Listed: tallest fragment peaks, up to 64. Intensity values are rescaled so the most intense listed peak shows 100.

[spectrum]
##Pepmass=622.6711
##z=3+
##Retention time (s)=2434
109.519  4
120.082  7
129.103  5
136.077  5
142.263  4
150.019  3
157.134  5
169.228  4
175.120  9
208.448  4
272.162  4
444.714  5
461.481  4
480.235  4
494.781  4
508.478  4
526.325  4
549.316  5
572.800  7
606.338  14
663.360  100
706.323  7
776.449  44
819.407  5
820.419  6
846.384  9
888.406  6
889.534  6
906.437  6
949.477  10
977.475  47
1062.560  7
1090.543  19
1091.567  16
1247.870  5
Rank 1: GYRAEEISAILGGNFLR - 99%
Molecular formula: C83H132N24O25
Error: +6.4 ppm
Explained intensity: 77%
Bond coverage: 9 of 16
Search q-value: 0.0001
Fragment ions:
- 120.082: F immonium
- 136.077: Y immonium
- 175.120: y1
- 272.162: ISA internal
- 444.714: b8-H2O++
- 480.235: b9-H2O++
- 549.316: y4
- 606.338: y5
- 663.360: y6
- 706.323: b6
- 776.449: y7
- 819.407: b7
- 889.534: y8
- 906.437: b8
- 949.477: a9
- 977.475: b9
- 1062.560: a10
- 1090.543: b10

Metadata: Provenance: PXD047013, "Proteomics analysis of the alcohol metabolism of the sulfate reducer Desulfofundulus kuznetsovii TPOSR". The sample analysed here came from Desulfofundulus sp. TPOSR. The sample: strain: TPOSR (DSM 110707); genome: GCF_011393055.1; material: cells; treatment: lactate (20 mM) as electron donor; time: mid-exponential phase. The protease used was trypsin. The instrument in this experiment was Orbitrap Exploris 480; ions were fragmented by HCD.